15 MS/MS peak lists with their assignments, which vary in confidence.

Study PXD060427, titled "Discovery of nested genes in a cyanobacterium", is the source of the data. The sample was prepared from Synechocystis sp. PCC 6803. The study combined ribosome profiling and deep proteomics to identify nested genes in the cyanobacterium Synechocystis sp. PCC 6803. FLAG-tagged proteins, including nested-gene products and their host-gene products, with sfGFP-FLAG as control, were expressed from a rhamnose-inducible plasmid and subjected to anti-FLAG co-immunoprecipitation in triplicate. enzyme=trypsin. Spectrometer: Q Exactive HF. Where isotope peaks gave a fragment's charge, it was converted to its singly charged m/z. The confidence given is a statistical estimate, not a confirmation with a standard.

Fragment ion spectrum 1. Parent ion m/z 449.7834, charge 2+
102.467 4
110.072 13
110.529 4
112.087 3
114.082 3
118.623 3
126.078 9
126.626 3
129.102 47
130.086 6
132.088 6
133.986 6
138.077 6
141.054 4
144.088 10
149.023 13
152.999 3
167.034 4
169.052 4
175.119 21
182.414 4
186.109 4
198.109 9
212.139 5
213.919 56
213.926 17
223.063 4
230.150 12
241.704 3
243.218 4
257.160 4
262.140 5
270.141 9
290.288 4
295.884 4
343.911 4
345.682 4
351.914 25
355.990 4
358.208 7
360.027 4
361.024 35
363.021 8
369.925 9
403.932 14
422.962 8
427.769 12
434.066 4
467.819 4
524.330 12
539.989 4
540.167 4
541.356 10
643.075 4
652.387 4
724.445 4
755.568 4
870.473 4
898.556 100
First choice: no peptide assigned
Measured neutral mass: 897.552 Da

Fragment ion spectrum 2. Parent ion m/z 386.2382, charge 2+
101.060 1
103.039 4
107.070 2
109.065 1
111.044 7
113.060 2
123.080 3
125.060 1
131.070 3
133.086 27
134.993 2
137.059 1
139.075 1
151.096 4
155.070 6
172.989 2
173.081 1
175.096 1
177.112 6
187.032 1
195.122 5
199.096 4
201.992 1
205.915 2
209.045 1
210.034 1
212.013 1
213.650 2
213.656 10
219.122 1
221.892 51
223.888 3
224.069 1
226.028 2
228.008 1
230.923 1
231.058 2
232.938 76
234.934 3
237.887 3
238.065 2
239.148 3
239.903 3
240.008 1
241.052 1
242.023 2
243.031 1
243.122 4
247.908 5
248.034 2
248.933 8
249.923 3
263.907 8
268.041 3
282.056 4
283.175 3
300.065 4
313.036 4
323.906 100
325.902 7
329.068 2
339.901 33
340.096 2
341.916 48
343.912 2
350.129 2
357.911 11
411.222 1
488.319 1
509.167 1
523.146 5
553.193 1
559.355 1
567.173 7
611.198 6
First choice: no reliable match
Measured neutral mass: 770.462 Da

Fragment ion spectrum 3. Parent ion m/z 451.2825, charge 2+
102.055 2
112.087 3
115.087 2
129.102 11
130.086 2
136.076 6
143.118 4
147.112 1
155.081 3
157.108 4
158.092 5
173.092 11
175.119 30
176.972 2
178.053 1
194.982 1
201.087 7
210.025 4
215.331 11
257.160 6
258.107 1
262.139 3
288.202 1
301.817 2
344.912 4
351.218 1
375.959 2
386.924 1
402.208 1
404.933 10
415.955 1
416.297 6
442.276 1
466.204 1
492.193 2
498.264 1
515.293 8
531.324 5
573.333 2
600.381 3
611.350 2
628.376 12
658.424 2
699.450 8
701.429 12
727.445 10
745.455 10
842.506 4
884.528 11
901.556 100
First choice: RSSALIVR, highly likely
PTMs: none
Error: -0.1 ppm
Bond coverage: 6 of 7
Protein match: Large ribosomal subunit protein uL2 (rplB, P73317)
Species: Synechocystis sp.
Measured neutral mass: 900.550 Da
What each peak is: 112.087 (imm R-NH3), 157.108 (y1-H2O), 158.092 (y1-NH3), 175.119 (y1), 257.160 (y2-NH3), 402.208 (b4), 442.276 (parent-H2O²⁺), 498.264 (b5-NH3), 515.293 (b5), 600.381 (a6), 611.350 (b6-NH3), 628.376 (b6), 658.424 (y6), 699.450 (a7), 727.445 (b7), 745.455 (y7), 901.556 (parent)

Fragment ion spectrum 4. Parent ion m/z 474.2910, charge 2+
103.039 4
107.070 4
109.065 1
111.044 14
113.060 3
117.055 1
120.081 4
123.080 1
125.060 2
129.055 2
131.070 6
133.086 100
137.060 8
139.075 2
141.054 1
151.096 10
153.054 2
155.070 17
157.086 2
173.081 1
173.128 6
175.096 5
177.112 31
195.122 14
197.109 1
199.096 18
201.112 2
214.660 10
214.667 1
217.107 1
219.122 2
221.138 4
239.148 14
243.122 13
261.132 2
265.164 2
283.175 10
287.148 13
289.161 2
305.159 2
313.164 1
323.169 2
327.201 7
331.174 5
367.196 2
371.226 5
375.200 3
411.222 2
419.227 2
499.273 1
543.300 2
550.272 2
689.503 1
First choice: unknown
Measured neutral mass: 946.567 Da

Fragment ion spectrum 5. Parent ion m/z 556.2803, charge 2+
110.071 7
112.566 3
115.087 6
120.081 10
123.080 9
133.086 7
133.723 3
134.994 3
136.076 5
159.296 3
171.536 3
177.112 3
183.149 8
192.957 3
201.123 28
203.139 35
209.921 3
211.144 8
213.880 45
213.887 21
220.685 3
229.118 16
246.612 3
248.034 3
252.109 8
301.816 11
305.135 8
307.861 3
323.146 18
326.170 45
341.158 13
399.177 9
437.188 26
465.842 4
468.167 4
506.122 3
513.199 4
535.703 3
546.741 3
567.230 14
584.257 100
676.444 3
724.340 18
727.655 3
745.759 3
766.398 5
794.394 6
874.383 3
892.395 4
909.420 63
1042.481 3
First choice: unassigned
Measured neutral mass: 1110.546 Da

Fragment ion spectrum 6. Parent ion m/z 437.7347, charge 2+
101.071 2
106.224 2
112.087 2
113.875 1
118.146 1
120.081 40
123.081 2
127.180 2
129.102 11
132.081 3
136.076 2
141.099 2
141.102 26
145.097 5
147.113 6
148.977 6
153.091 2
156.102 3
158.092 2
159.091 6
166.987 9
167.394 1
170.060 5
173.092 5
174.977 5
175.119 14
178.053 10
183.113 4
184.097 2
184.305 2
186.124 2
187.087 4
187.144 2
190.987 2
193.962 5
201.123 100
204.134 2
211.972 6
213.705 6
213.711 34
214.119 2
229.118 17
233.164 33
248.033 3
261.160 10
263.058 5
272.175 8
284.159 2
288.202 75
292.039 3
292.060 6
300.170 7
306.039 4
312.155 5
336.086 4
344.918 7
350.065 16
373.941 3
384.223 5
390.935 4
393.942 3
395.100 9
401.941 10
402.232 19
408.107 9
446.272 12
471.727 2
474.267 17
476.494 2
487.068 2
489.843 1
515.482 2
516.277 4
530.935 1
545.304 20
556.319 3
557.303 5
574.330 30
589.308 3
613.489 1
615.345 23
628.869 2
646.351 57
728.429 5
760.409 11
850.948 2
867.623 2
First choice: DLTAADLR, highly likely
PTMs: none
Error: -0.9 ppm
Bond coverage: 5 of 7
Protein match: Carbamoyl phosphate synthase large chain (carB, Q55756)
Species: Synechocystis sp.
Measured neutral mass: 873.455 Da
What each peak is: 112.087 (imm R-NH3), 158.092 (y1-NH3), 175.119 (y1), 201.123 (a2), 229.118 (b2), 288.202 (y2), 312.155 (b3-H2O), 474.267 (y4), 545.304 (y5), 646.351 (y6)

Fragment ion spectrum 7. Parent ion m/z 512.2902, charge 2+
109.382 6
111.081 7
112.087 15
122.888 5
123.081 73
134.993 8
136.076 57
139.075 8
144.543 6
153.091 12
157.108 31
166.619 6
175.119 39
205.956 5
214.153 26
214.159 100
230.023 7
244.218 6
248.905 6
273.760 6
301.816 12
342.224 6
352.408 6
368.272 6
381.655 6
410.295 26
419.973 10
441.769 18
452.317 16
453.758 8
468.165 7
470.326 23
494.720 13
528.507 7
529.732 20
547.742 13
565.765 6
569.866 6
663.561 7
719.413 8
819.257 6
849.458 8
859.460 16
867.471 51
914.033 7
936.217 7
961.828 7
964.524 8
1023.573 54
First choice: unknown
Measured neutral mass: 1022.566 Da

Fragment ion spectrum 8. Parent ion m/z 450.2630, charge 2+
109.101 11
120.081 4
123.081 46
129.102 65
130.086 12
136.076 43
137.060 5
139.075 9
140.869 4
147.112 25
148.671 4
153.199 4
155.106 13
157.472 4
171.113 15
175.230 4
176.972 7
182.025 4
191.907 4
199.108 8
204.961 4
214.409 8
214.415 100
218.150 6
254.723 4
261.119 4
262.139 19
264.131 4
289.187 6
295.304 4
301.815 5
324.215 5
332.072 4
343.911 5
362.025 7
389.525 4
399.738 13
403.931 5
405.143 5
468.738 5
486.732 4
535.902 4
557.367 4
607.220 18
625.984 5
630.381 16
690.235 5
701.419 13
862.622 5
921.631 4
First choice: TPAEVLAAK, highly likely
PTMs: none
Error: -1.0 ppm
Bond coverage: 6 of 8
Protein match: Slr1923 protein (slr1923, P74473)
Species: Synechocystis sp.
Measured neutral mass: 898.511 Da
What each peak is: 129.102 (y1-H2O), 130.086 (y1-NH3), 147.112 (y1), 171.113 (a2), 199.108 (b2), 218.150 (y2), 289.187 (y3), 399.738 (y8²⁺), 630.381 (y6), 701.419 (y7)

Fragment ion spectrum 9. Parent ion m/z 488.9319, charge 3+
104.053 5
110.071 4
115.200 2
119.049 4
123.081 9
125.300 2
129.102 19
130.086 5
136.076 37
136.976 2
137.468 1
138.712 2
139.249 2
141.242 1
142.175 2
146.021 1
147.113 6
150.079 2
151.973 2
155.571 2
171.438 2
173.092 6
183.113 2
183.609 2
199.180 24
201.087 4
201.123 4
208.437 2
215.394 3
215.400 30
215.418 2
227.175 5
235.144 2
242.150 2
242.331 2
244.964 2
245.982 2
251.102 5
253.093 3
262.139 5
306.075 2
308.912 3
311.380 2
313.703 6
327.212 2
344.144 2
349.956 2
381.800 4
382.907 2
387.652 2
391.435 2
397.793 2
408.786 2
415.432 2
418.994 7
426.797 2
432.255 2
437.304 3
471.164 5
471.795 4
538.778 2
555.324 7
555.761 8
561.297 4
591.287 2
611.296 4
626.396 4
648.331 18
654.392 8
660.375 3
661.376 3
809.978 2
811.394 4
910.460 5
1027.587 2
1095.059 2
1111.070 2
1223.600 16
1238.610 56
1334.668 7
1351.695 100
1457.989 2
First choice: ILGRDVYSEREK, almost certain
PTMs: none
Error: +0.4 ppm
Bond coverage: 8 of 11
Protein match: Phycobilisome rod-core linker polypeptide CpcG (cpcG, P73093)
Species: Synechocystis sp.
Measured neutral mass: 1463.774 Da
What each peak is: 129.102 (y1-H2O), 130.086 (y1-NH3), 136.076 (imm Y), 147.113 (y1), 199.180 (a2), 227.175 (b2), 251.102 (int YS), 327.212 (int LGR), 432.255 (y3), 555.324 (b5), 561.297 (y4), 611.296 (y10-NH3²⁺), 626.396 (a6), 648.331 (y5), 654.392 (b6), 811.394 (y6), 910.460 (y7), 1238.610 (y10), 1334.668 (y11-NH3), 1351.695 (y11)

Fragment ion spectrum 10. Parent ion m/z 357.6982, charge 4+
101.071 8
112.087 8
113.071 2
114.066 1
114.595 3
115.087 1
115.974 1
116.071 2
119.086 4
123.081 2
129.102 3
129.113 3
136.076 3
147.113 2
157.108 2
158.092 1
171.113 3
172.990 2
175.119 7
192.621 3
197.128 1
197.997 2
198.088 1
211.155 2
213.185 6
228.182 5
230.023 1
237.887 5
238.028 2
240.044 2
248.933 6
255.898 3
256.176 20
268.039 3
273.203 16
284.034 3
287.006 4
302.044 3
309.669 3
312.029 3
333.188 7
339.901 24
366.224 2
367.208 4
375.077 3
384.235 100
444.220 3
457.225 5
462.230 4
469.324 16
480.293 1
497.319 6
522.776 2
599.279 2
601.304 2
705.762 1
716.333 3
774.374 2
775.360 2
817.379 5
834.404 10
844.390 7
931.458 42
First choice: RVQLPTDRETGR, almost certain
PTMs: none
Error: -0.3 ppm
Bond coverage: 8 of 11
Measured neutral mass: 1426.764 Da
What each peak is: 101.071 (imm Q), 112.087 (imm R-NH3), 129.113 (a1), 157.108 (y1-H2O), 158.092 (y1-NH3), 175.119 (y1), 192.621 (b3²⁺), 228.182 (a2), 256.176 (b2), 309.669 (y5²⁺), 333.188 (y3), 366.224 (b3-H2O), 367.208 (b3-NH3), 384.235 (b3), 444.220 (y4-H2O), 457.225 (y8-H2O²⁺), 462.230 (y4), 469.324 (a4), 480.293 (b4-NH3), 497.319 (b4), 522.776 (y9²⁺), 599.279 (int PTDRE), 601.304 (y5-NH3), 716.333 (y6-NH3), 817.379 (y7-NH3), 834.404 (y7), 931.458 (y8)

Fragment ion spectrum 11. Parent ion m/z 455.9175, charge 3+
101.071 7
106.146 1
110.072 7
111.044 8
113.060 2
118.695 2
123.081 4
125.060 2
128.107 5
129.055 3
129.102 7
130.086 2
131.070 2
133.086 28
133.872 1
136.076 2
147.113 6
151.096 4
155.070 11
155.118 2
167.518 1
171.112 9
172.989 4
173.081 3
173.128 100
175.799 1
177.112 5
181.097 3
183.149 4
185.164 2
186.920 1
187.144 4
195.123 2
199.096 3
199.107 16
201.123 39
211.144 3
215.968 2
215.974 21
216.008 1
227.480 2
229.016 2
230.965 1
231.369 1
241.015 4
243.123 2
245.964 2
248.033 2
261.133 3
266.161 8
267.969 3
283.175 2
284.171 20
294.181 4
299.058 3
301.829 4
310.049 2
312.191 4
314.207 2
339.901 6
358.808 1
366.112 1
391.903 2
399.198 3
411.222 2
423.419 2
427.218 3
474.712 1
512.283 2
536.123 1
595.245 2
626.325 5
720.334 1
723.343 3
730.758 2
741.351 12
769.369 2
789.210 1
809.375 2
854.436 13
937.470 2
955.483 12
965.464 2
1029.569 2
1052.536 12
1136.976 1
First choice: TVLPTIDNLDHK, almost certain
PTMs: none
Error: +0.5 ppm
Bond coverage: 10 of 11
Protein match: Large ribosomal subunit protein uL13 (rplM, P73294)
Species: Synechocystis sp.
Measured neutral mass: 1364.731 Da
What each peak is: 110.072 (imm H), 129.102 (y1-H2O), 130.086 (y1-NH3), 147.113 (y1), 171.112 (int PT-CO), 173.128 (a2), 181.097 (int PT-H2O), 183.149 (int LP-CO), 199.107 (int PT), 201.123 (b2), 211.144 (int LP), 266.161 (y2-H2O), 284.171 (y2), 294.181 (int LPT-H2O), 312.191 (int LPT), 314.207 (b3), 399.198 (y3), 427.218 (int PTID), 512.283 (y4), 626.325 (y5), 723.343 (y6-H2O), 741.351 (y6), 854.436 (y7), 937.470 (y8-H2O), 955.483 (y8), 1052.536 (y9)

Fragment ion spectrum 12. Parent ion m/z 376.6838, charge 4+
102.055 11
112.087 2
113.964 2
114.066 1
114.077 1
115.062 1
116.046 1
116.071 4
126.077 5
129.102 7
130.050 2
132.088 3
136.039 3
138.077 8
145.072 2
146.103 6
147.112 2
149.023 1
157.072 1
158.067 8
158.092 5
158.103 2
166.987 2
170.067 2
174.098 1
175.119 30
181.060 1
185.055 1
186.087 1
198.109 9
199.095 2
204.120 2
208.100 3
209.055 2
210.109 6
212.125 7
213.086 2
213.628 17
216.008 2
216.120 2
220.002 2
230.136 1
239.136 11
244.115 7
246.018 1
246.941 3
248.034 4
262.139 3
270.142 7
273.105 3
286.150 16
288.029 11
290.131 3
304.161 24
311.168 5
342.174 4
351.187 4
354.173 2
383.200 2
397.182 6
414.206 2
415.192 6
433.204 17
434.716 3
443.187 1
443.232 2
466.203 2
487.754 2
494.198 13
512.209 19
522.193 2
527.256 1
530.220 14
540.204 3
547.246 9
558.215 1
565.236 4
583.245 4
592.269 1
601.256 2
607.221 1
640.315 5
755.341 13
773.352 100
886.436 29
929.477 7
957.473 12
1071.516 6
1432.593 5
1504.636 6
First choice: ETRRDDLANEER, almost certain
PTMs: none
Error: -0.8 ppm
Bond coverage: 6 of 11
Protein match: Slr0489 protein (slr0489, Q55180)
Species: Synechocystis sp.
Measured neutral mass: 1502.706 Da
What each peak is: 102.055 (a1), 112.087 (imm R-NH3), 158.092 (y1-NH3), 175.119 (y1), 186.087 (int AN), 208.100 (y3-H2O²⁺), 213.086 (b2-H2O), 286.150 (y2-H2O), 304.161 (y2), 415.192 (y3-H2O), 433.204 (y3), 434.716 (b7-H2O²⁺), 527.256 (b9-H2O²⁺), 530.220 (y4-NH3), 547.246 (y4), 592.269 (b10-NH3²⁺), 601.256 (y5-NH3), 640.315 (b5-H2O), 755.341 (b6-H2O), 773.352 (b6), 886.436 (b7), 929.477 (a8), 957.473 (b8), 1071.516 (b9)

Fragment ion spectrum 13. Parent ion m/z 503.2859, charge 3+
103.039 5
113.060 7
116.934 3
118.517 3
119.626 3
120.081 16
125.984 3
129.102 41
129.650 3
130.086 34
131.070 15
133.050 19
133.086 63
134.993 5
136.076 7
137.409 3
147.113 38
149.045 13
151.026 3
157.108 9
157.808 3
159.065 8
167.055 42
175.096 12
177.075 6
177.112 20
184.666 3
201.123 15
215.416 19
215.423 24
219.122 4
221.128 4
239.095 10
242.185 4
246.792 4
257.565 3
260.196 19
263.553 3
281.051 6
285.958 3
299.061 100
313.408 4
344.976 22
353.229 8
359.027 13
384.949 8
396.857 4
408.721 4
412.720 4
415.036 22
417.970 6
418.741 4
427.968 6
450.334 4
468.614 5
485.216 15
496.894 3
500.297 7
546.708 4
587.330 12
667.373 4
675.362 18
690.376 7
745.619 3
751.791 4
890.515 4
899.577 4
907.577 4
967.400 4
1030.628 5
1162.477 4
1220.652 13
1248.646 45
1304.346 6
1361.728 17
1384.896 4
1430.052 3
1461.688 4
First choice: RPVFSVYRNELK, about even
Measured neutral mass: 1506.836 Da
What each peak is: 120.081 (imm F), 129.102 (y1-H2O), 130.086 (y1-NH3), 136.076 (imm Y), 147.113 (y1), 242.185 (y2-H2O), 260.196 (y2), 353.229 (b3), 500.297 (b4), 587.330 (b5), 1220.652 (a10), 1248.646 (b10), 1361.728 (b11)

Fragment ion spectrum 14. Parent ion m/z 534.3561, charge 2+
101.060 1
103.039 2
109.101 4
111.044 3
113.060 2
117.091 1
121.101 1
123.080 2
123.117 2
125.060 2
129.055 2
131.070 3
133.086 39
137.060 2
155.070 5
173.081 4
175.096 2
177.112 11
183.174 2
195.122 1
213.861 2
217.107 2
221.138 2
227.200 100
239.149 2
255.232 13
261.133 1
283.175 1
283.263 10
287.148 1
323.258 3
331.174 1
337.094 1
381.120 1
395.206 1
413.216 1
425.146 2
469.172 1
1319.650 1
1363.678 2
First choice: none found
Measured neutral mass: 1066.698 Da

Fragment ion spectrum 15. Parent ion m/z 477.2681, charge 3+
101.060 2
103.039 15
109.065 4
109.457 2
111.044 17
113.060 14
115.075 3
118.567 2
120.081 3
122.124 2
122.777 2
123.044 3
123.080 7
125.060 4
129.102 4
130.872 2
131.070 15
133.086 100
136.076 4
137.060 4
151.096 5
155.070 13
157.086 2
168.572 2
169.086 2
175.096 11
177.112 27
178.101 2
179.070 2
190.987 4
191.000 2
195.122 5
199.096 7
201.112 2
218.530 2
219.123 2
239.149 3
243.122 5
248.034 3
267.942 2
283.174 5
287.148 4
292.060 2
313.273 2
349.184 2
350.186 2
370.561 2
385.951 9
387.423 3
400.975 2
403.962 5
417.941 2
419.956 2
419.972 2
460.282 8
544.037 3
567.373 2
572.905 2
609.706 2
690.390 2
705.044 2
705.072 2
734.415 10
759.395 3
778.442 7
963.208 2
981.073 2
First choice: no peptide assigned
Measured neutral mass: 1428.782 Da